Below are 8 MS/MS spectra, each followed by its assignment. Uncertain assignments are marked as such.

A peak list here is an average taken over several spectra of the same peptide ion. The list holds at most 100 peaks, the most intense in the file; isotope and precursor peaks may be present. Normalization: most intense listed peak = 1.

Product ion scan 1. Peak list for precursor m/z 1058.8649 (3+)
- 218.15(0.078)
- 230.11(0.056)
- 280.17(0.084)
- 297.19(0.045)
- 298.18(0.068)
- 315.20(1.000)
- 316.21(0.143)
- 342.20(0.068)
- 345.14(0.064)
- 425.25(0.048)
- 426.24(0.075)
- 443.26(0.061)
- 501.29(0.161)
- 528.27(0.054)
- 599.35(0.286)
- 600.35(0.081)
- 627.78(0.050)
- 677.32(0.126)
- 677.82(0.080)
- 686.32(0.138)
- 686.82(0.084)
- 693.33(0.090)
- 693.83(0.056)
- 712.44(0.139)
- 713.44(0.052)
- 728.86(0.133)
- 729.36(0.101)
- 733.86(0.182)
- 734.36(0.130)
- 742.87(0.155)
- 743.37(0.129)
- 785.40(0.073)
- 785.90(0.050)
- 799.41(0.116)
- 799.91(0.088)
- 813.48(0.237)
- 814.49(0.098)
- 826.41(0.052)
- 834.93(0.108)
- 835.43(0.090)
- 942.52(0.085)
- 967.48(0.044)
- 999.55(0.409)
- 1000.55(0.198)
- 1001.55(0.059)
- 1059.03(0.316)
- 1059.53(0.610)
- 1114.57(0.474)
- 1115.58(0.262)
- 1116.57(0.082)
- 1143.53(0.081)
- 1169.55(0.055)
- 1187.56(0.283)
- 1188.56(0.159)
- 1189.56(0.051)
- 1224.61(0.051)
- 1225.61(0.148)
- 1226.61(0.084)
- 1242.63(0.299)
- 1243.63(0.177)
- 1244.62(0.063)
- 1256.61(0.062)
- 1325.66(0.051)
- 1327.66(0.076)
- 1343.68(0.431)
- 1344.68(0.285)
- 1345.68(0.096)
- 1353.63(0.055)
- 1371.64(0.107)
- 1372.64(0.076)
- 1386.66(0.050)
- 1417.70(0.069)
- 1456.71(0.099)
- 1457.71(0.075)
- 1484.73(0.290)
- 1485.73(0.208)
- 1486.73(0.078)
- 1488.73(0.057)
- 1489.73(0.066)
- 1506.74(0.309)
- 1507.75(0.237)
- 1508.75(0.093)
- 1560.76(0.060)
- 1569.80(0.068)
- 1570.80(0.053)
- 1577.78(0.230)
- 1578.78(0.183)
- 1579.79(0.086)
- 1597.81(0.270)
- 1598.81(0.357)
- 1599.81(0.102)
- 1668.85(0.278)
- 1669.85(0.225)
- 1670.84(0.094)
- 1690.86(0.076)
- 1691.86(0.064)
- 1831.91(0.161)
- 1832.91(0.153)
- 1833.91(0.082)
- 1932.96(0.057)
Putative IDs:
* VLEN[Deamidated]AEGDRTTPSIIAYTQDGETLVGQPAK | secure
Molecular formula: C136H220N36O51
Cleavages seen: 18 of 29
Species: Escherichia coli
Fragment annotation:
- 218.15: y(2)
- 230.11: internal TQ
- 297.19: y(3)-H2O
- 298.18: y(3)-NH3
- 315.20: y(3)
- 316.21: y(3) isotope
- 342.20: b(3)
- 345.14: internal TQD
- 425.25: y(4)-H2O
- 426.24: y(4)-NH3
- 443.26: y(4)
- 528.27: b(5)
- 599.35: y(6)
- 600.35: y(6) isotope
- 677.32: b(13)-H2O^2+
- 677.82: b(13)-H2O^2+ isotope
- 686.32: b(13)^2+
- 686.82: b(13)^2+ isotope
- 712.44: y(7)
- 713.44: y(7) isotope
- 733.86: b(14)-H2O^2+
- 734.36: b(14)-H2O^2+ isotope
- 742.87: b(14)^2+
- 743.37: b(14)^2+ isotope
- 799.41: b(15)^2+
- 799.91: b(15)^2+ isotope
- 813.48: y(8)
- 814.49: y(8) isotope
- 826.41: b(16)-NH3^2+
- 834.93: b(16)^2+
- 835.43: b(16)^2+ isotope
- 942.52: y(9)
- 999.55: y(10)
- 1000.55: y(10) isotope
- 1001.55: y(10) 2nd isotope
- 1114.57: y(11)
- 1115.58: y(11) isotope
- 1116.57: y(11) 2nd isotope
- 1169.55: b(11)-H2O
- 1187.56: b(11)
- 1188.56: b(11) isotope
- 1189.56: b(11) 2nd isotope
- 1224.61: y(12)-H2O
- 1225.61: y(12)-NH3
- 1226.61: y(12)-NH3 isotope
- 1242.63: y(12)
- 1243.63: y(12) isotope
- 1244.62: y(12) 2nd isotope
- 1325.66: y(13)-H2O
- 1343.68: y(13)
- 1344.68: y(13) isotope
- 1345.68: y(13) 2nd isotope
- 1353.63: b(13)-H2O
- 1371.64: b(13)
- 1372.64: b(13) isotope
- 1456.71: a(14)
- 1457.71: a(14) isotope
- 1484.73: b(14)
- 1485.73: b(14) isotope
- 1486.73: b(14) 2nd isotope
- 1488.73: y(14)-H2O
- 1489.73: y(14)-H2O isotope
- 1506.74: y(14)
- 1507.75: y(14) isotope
- 1508.75: y(14) 2nd isotope
- 1560.76: y(15)-NH3
- 1569.80: a(15)
- 1570.80: a(15) isotope
- 1577.78: y(15)
- 1578.78: y(15) isotope
- 1579.79: y(15) 2nd isotope
- 1597.81: b(15)
- 1598.81: b(15) isotope
- 1599.81: b(15) 2nd isotope
- 1668.85: b(16)
- 1669.85: b(16) isotope
- 1670.84: b(16) 2nd isotope
- 1690.86: y(16)
- 1691.86: y(16) isotope
- 1831.91: b(17)
- 1832.91: b(17) isotope
- 1833.91: b(17) 2nd isotope
- 1932.96: b(18)

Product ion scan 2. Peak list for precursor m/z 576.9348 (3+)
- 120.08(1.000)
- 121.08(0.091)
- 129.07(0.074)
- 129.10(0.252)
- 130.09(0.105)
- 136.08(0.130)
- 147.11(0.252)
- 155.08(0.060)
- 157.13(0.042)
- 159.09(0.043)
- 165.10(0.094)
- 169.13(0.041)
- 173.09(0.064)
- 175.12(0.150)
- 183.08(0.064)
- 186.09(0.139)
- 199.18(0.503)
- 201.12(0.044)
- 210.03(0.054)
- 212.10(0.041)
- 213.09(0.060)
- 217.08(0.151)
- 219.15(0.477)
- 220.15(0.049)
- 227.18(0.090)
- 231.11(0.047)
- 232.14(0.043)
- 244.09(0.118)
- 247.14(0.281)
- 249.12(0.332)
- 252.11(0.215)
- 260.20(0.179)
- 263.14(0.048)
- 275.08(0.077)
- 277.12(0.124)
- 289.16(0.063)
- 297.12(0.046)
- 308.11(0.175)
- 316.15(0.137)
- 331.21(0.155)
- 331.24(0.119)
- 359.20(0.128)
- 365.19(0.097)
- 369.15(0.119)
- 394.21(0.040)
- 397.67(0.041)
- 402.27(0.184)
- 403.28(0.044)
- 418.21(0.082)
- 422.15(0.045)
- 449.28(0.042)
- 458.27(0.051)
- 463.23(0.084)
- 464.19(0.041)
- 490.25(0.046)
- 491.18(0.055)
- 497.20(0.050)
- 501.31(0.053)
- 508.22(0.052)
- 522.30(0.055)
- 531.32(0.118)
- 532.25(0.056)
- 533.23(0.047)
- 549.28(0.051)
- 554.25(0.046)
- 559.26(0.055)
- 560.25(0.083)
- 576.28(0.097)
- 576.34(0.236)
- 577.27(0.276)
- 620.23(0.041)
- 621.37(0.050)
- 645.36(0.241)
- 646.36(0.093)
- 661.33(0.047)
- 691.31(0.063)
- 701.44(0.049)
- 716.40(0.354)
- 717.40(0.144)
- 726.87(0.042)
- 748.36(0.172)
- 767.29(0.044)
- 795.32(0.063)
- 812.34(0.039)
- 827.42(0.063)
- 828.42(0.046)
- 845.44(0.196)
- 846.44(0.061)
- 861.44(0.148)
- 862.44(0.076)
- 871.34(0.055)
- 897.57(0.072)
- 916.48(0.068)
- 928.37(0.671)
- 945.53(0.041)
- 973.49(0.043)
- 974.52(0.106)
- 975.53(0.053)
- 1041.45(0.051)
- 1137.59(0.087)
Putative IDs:
* VFFC[Carbamidomethyl]N[Deamidated]SGAEANEAALK | secure
Molecular formula: C75H113N19O26S
Cleavages seen: 13 of 15
Species: Escherichia coli
Fragment annotation:
- 120.08: imm(F)
- 121.08: imm(F) isotope
- 129.10: y(1)-H2O
- 130.09: y(1)-NH3
- 147.11: y(1)
- 219.15: a(2)
- 220.15: a(2) isotope
- 247.14: b(2)
- 260.20: y(2)
- 331.24: y(3)
- 394.21: b(3)
- 402.27: y(4)
- 403.28: y(4) isotope
- 531.32: y(5)
- 554.25: b(4)
- 645.36: y(6)
- 646.36: y(6) isotope
- 716.40: y(7)
- 717.40: y(7) isotope
- 795.32: b(7)-H2O
- 827.42: y(8)-H2O
- 828.42: y(8)-H2O isotope
- 845.44: y(8)
- 846.44: y(8) isotope
- 916.48: y(9)
- 973.49: y(10)

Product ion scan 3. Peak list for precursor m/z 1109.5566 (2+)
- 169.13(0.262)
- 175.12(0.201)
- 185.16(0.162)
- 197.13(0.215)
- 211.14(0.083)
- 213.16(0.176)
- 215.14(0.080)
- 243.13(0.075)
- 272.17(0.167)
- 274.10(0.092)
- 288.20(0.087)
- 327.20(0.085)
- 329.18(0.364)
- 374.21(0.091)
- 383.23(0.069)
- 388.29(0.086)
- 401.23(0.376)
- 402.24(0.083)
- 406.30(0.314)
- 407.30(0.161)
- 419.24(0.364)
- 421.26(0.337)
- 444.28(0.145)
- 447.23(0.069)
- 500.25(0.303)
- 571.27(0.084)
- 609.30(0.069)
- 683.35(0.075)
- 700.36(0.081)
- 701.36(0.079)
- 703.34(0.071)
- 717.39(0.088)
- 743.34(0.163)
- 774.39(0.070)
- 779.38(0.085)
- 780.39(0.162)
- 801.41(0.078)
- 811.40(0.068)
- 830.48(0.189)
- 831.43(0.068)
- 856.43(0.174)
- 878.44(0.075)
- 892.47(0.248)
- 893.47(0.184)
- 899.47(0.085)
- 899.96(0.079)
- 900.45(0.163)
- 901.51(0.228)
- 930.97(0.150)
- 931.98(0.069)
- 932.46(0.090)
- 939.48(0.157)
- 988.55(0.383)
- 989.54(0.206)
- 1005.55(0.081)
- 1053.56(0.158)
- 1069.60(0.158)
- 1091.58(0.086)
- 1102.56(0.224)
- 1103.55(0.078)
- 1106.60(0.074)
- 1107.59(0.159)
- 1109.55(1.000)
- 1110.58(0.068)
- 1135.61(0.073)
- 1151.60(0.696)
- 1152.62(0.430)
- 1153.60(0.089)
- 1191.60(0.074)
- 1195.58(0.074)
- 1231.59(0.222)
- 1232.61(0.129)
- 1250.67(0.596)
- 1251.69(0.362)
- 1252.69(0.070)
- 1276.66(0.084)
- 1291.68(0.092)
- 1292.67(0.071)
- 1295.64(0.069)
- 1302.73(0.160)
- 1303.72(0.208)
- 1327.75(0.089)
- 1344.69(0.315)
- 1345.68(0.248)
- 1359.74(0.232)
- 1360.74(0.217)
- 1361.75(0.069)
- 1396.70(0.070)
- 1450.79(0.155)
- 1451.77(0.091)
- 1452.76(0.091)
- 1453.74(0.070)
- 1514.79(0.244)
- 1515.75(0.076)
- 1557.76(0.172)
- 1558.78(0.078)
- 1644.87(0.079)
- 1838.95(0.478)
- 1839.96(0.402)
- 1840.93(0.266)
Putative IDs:
* VINDN[Deamidated]FGIIEGLMTTVHATTA | probable
Molecular formula: C97H156N24O33S
Cleavages seen: 11 of 20
Species: Escherichia coli
Fragment annotation:
- 185.16: a(2)
- 213.16: b(2)
- 327.20: b(3)
- 447.23: internal LMTT
- 500.25: y(5)
- 700.36: y(7)
- 743.34: b(7)-H2O
- 801.41: y(8)
- 831.43: y(16)^2+
- 856.43: b(8)-H2O
- 932.46: y(9)
- 1102.56: y(11)
- 1109.55: prec^2+
- 1231.59: y(12)
- 1232.61: y(12) isotope
- 1344.69: y(13)
- 1345.68: y(13) isotope
- 1514.79: y(15)

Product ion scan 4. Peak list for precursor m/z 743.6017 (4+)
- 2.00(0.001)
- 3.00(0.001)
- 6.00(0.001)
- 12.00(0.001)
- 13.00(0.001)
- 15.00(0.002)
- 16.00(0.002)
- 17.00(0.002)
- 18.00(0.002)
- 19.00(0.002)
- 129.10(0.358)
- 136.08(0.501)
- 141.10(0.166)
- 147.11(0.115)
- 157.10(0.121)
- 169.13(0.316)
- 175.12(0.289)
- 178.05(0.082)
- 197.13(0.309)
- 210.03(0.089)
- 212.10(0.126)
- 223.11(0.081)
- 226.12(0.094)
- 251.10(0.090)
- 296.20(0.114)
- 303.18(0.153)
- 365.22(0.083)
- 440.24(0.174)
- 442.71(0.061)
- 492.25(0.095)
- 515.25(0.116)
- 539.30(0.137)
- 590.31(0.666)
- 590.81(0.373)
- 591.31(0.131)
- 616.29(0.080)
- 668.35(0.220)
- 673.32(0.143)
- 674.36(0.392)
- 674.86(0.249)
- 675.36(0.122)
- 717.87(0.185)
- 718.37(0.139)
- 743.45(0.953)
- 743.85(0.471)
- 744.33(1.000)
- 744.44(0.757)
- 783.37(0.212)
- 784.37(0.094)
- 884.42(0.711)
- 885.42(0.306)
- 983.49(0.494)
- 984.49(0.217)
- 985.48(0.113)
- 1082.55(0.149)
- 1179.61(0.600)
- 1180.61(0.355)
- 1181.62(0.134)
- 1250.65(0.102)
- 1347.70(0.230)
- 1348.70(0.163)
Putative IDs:
* VGDKDTGPNTGGM[Oxidation]GAYSPAPVVTDEVHQR | secure
Molecular formula: C124H195N37O46S
Cleavages seen: 17 of 28
Fragment annotation:
- 129.10: a(2)
- 136.08: imm(Y)
- 157.10: b(2)
- 169.13: internal PV-CO
- 175.12: y(1)
- 197.13: internal PV
- 212.10: internal PN
- 223.11: internal YS-CO
- 251.10: internal YS
- 296.20: internal PVV
- 303.18: y(2)
- 365.22: internal PAPV
- 440.24: y(3)
- 442.71: b(9)^2+
- 492.25: y(8)^2+
- 515.25: b(5)
- 539.30: y(4)
- 590.31: y(10)^2+
- 590.81: y(10)^2+ isotope
- 591.31: y(10)^2+ 2nd isotope
- 616.29: b(6)
- 668.35: y(5)
- 673.32: b(7)
- 674.36: y(12)^2+
- 674.86: y(12)^2+ isotope
- 675.36: y(12)^2+ 2nd isotope
- 717.87: y(13)^2+
- 718.37: y(13)^2+ isotope
- 783.37: y(6)
- 784.37: y(6) isotope
- 983.49: y(8)
- 984.49: y(8) isotope
- 1082.55: y(9)
- 1179.61: y(10)
- 1180.61: y(10) isotope
- 1181.62: y(10) 2nd isotope
- 1250.65: y(11)
- 1347.70: y(12)
- 1348.70: y(12) isotope

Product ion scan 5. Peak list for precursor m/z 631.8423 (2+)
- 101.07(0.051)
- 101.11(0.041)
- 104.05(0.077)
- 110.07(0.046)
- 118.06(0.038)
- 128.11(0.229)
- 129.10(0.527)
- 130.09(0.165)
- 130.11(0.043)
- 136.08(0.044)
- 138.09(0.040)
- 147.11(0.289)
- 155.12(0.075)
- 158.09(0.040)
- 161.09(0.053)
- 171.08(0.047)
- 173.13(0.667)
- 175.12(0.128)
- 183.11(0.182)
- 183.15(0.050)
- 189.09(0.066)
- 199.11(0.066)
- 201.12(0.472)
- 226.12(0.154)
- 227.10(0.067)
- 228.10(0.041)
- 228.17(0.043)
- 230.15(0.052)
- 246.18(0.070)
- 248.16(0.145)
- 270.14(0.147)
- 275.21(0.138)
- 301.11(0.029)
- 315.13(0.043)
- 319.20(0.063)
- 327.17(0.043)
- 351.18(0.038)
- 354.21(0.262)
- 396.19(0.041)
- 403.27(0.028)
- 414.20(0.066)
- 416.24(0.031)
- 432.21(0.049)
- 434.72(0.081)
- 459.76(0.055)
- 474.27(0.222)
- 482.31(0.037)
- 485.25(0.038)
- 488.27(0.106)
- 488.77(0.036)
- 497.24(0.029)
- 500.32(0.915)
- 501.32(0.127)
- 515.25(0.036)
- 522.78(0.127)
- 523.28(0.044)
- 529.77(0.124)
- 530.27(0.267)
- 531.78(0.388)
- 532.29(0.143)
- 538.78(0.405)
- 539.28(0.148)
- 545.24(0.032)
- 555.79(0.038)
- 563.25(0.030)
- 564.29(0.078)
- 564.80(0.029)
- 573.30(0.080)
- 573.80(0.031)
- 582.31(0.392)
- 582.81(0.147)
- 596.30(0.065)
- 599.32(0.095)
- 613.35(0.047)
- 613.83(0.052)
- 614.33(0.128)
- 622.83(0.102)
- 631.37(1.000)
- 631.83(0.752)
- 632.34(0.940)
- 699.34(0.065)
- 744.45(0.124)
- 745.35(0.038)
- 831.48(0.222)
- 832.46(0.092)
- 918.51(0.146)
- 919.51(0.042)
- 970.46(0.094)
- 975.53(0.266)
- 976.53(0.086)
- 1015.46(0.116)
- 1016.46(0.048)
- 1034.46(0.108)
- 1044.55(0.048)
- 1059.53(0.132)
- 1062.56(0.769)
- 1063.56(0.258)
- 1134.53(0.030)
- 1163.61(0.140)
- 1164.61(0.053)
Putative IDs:
* VTSGSSLMPQKK | secure
Molecular formula: C53H95N15O18S
Cleavages seen: 10 of 11
Species: Escherichia coli
Fragment annotation:
- 101.07: imm(Q)
- 101.11: imm(K)
- 104.05: imm(M)
- 129.10: y(1)-H2O
- 130.09: y(1)-NH3
- 130.11: y(1)-H2O isotope
- 147.11: y(1)
- 161.09: internal TS-CO
- 171.08: internal TS-H2O
- 173.13: a(2)
- 183.11: b(2)-H2O
- 189.09: internal TS
- 201.12: b(2)
- 226.12: internal PQ
- 270.14: b(3)-H2O
- 275.21: y(2)
- 327.17: b(4)-H2O
- 354.21: internal PQK
- 403.27: y(3)
- 414.20: b(5)-H2O
- 416.24: y(7)^2+
- 432.21: b(5)
- 459.76: y(8)^2+
- 482.31: y(4)-H2O
- 485.25: internal MPQK
- 488.27: y(9)^2+
- 488.77: y(9)^2+ isotope
- 500.32: y(4)
- 501.32: y(4) isotope
- 522.78: y(10)-H2O^2+
- 523.28: y(10)-H2O^2+ isotope
- 531.78: y(10)^2+
- 532.29: y(10)^2+ isotope
- 573.30: y(11)-H2O^2+
- 573.80: y(11)-H2O^2+ isotope
- 582.31: y(11)^2+
- 582.81: y(11)^2+ isotope
- 744.45: y(6)
- 745.35: b(8)-H2O
- 831.48: y(7)
- 918.51: y(8)
- 919.51: y(8) isotope
- 970.46: b(10)-H2O
- 975.53: y(9)
- 976.53: y(9) isotope
- 1044.55: y(10)-H2O
- 1062.56: y(10)
- 1063.56: y(10) isotope
- 1163.61: y(11)
- 1164.61: y(11) isotope

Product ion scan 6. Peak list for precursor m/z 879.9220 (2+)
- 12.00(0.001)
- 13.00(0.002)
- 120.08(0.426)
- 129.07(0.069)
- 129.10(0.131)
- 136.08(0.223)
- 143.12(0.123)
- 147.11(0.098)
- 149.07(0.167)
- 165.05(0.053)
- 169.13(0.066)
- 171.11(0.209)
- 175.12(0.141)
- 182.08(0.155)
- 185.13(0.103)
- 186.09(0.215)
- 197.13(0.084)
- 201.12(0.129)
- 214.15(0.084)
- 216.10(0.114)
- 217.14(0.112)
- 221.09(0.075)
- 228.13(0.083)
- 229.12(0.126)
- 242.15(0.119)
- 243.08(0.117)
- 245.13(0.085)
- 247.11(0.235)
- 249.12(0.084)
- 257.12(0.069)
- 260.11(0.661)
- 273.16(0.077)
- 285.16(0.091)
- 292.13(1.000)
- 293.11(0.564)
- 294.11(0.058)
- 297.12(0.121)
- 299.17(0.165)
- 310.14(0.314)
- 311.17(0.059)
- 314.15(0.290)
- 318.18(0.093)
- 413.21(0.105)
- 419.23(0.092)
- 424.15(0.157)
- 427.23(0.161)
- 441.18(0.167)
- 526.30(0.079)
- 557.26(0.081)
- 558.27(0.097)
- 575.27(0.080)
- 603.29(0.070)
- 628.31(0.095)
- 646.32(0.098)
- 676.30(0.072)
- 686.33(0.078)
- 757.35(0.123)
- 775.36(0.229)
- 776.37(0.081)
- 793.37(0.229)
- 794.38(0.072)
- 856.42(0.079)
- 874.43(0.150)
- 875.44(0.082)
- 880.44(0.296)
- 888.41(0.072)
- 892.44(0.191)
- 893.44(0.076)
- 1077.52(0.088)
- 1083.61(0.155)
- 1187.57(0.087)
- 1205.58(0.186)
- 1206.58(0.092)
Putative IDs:
* VAFTGSTEVGQQIMQY | secure
Molecular formula: C77H119N19O26S
Cleavages seen: 10 of 15
Species: Escherichia coli
Fragment annotation:
- 120.08: imm(F)
- 136.08: imm(Y)
- 143.12: a(2)
- 171.11: b(2)
- 182.08: y(1)
- 285.16: internal VGQ
- 292.13: y(2)-H2O
- 293.11: y(2)-NH3
- 294.11: y(2)-NH3 isotope
- 310.14: y(2)
- 314.15: internal GQQ
- 318.18: b(3)
- 413.21: internal VGQQ
- 419.23: b(4)
- 424.15: y(3)-NH3
- 427.23: internal GQQI
- 441.18: y(3)
- 646.32: b(7)-H2O
- 775.36: b(8)-H2O
- 776.37: b(8)-H2O isotope
- 793.37: b(8)
- 794.38: b(8) isotope
- 874.43: b(9)-H2O
- 875.44: b(9)-H2O isotope
- 892.44: b(9)
- 893.44: b(9) isotope
- 1077.52: b(11)
- 1187.57: b(12)-H2O
- 1205.58: b(12)
- 1206.58: b(12) isotope

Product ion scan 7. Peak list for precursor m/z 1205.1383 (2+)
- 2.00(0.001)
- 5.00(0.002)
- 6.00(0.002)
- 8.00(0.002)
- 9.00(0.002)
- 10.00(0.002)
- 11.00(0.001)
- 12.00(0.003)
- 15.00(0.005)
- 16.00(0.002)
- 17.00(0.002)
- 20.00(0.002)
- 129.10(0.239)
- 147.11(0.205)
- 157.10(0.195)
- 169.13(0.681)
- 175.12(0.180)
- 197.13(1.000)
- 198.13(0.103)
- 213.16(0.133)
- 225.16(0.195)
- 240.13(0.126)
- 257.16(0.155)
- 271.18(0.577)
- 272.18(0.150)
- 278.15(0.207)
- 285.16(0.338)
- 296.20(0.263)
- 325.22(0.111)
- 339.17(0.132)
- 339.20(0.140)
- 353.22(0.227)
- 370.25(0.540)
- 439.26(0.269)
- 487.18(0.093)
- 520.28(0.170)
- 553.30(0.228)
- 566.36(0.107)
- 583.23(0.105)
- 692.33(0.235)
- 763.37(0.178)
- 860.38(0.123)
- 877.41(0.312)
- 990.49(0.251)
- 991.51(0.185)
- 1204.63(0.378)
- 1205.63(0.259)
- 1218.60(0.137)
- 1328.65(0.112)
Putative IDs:
* VGAGLPVIENLQN[Deamidated]LLNAGDELMK | favoured
* VGAGLPVIEN[Deamidated]LQNLLNAGDELMK | outside chance
The site of the modification is ambiguous.
Species: Escherichia coli
Fragment annotation for the first candidate:
- 129.10: a(2)
- 147.11: y(1)
- 157.10: b(2)
- 257.16: a(4)
- 278.15: y(2)
- 285.16: b(4)
- 339.20: internal AGLP
- 439.26: internal PVIE
- 520.28: y(4)
- 553.30: internal PVIEN
- 692.33: y(6)
- 763.37: y(7)
- 860.38: y(8)-NH3
- 877.41: y(8)
- 990.49: y(9)
- 991.51: y(9) isotope
- 1218.60: y(11)
- 1328.65: y(12)-H2O

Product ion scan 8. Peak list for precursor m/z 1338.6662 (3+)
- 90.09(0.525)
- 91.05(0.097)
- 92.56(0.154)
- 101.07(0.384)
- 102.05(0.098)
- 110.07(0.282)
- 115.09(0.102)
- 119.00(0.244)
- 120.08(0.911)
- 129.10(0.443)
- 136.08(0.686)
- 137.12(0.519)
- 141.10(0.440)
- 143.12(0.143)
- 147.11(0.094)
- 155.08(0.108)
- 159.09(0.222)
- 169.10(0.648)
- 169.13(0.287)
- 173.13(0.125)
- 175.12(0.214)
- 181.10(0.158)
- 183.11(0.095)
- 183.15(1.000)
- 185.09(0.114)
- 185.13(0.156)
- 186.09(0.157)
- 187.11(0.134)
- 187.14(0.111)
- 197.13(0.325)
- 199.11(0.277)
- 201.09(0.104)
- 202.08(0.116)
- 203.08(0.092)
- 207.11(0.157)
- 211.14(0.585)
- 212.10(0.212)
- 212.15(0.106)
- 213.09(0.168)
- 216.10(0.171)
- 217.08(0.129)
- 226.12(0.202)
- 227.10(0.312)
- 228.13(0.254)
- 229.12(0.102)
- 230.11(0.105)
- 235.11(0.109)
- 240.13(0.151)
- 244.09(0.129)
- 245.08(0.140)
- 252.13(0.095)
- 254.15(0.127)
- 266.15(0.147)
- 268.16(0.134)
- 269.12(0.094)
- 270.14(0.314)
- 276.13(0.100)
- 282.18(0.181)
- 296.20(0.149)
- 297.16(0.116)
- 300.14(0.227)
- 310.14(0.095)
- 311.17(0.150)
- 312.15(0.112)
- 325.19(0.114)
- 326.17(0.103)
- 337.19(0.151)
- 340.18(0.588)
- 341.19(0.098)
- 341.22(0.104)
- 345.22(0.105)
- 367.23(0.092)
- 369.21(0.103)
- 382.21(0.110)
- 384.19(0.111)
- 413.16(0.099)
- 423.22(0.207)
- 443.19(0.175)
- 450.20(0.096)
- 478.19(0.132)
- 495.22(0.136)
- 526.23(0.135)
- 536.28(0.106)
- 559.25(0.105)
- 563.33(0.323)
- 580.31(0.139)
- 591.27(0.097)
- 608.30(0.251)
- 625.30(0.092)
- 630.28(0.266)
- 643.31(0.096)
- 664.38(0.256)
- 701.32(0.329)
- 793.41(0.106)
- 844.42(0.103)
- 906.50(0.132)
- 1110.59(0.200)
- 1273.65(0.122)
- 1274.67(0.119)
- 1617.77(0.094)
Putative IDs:
* VCPIETPEGPNIGLIN[Deamidated]SLSVYAQTNEYGFLETPYRK | uncertain
* VCPIETPEGPN[Deamidated]IGLINSLSVYAQTNEYGFLETPYRK | uncertain
The site of the modification is ambiguous.
Species: Escherichia coli
Fragment annotation for the first candidate:
- 101.07: imm(Q)
- 102.05: imm(E)
- 120.08: imm(F)
- 129.10: y(1)-H2O
- 136.08: imm(Y)
- 147.11: y(1)
- 300.14: b(3)
- 563.33: y(4)
- 625.30: b(6)-H2O
- 643.31: b(6)
- 664.38: y(5)
- 793.41: y(6)
- 906.50: y(7)
- 1110.59: y(9)
- 1273.65: y(10)
- 1274.67: y(10) isotope
- 1617.77: y(13)

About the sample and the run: This one is from Escherichia coli. Fragmentation was done with HCD.